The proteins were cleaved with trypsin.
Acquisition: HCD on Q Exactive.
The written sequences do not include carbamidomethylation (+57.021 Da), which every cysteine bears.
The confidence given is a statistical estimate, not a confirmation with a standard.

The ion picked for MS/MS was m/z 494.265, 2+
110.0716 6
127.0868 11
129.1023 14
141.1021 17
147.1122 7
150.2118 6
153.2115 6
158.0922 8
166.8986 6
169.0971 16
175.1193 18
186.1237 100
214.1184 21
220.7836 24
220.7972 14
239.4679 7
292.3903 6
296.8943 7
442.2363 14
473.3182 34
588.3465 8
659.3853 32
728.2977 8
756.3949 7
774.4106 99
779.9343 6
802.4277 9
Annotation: 186.1237 (a2), 774.4106 (y7), 473.3182 (y4), 659.3853 (y6), 214.1184 (b2), 175.1193 (y1), 158.0922 (y1-17), 588.3465 (y5), 756.3949 (y7-18)
Top candidate: NVDADLGKR, probability 0.99
PTMs: none; Monoisotopic mass: 986.5145 Da; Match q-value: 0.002; Stretches of unproven order: N1-V2, L6-K8